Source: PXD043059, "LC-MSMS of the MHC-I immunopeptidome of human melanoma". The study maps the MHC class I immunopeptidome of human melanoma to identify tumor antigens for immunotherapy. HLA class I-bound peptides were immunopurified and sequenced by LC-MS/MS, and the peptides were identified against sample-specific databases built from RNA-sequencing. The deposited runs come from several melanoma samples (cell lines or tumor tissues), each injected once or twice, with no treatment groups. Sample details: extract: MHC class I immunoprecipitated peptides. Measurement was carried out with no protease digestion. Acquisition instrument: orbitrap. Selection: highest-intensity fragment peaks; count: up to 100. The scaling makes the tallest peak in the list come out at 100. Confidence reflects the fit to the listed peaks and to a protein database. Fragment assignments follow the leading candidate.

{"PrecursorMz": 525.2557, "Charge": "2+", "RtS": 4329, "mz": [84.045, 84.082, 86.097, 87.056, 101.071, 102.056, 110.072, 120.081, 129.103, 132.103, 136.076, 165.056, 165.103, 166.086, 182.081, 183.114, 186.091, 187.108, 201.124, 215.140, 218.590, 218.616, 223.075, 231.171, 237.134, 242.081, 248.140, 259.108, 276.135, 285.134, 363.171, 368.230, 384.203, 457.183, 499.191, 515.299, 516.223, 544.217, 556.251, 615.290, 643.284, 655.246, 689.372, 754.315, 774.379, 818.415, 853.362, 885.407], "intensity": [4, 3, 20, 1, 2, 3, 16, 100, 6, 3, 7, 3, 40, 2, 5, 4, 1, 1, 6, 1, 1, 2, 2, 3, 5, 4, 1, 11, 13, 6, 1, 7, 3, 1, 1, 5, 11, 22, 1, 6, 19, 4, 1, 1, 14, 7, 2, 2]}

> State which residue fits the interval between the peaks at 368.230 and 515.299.
The residue mass of phenylalanine (F) is 147.068, which matches the gap of 147.069.

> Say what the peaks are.
132.103	y1 +I
231.171	y2 +V
368.230	y3 +H
515.299	y4 +F
774.379	y7 +SGD
276.135	b2 +FQ
363.171	b3 +S
885.407	y8-NH3
259.108	b2-NH3
248.140	a2
237.134	HV internal
285.134	FH internal
384.203	FHV internal
457.183	GDFH internal
84.045	imm Q-NH3
86.097	imm L/I
101.071	imm Q
110.072	imm H
120.081	imm F

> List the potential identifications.
1. FQSGDFHVI	99%

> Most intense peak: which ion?
The peak at m/z 120.081 is assigned to imm F, which represents the immonium ion of phenylalanine.